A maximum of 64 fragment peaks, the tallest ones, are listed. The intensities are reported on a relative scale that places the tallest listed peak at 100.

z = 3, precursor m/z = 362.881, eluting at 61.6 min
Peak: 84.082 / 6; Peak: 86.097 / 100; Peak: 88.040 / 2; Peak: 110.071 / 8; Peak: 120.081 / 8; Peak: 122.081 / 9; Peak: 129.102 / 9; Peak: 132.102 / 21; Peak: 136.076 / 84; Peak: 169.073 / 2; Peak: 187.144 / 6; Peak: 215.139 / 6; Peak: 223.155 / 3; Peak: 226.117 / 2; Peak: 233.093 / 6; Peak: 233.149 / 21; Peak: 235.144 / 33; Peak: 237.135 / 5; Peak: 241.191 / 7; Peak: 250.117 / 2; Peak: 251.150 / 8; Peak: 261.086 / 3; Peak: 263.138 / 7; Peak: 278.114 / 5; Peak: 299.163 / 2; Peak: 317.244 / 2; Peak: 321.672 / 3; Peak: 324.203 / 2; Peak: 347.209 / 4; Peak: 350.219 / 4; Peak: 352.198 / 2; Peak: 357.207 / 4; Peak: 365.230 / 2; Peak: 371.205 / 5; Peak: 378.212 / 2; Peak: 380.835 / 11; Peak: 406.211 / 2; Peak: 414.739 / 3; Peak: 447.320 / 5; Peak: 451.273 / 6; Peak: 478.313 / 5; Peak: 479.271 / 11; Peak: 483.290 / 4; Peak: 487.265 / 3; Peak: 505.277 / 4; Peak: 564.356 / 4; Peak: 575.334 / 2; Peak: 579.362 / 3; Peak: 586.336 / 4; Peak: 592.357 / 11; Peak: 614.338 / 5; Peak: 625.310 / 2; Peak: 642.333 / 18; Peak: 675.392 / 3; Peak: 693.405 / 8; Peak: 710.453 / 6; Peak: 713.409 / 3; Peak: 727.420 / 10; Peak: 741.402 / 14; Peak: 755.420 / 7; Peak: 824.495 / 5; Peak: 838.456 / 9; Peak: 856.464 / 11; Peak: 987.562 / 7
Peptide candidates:
- VYNKVHITL [0.99]
PTMs: none; Chemical formula: C51H83N13O13; Calculated mass: 1085.6233 Da; Bond coverage: 8 of 8; Source protein: Pterin-4-alpha-carbinolamine dehydratase (PCBD1, P61457); Protein's organism: Homo sapiens; Neutral mass: 1085.621 Da
Annotation:
  132.102 y1 +L
  233.149 y2 +T
  483.290 y4 +HI
  710.453 y6 +KV
  824.495 y7 +N
  987.562 y8 +Y
  263.138 b2 +VY
  505.277 b4 +NK
  741.402 b6 +VH
  371.205 b6++
  215.139 y2-H2O
  487.265 b4-H2O
  586.336 b5-H2O
  235.144 a2
  713.409 a6
  357.207 prec-NH3+++
  223.155 HI-CO internal
  237.135 VH internal
  250.117 YN-CO internal
  251.150 HI internal
  278.114 YN internal
  350.219 VHI internal
  352.198 HIT internal
  365.230 KVH internal
  478.313 KVHI internal
  479.271 NKVH internal
  84.082 K-NH3 immonium
  86.097 L/I immonium
  110.071 H immonium
  136.076 Y immonium

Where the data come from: The sample under study is from Homo sapiens. Sample conditions: extract: MHC class I immunoprecipitated peptides. Note that the peptides were measured with no protease digestion. Acquisition was done on orbitrap.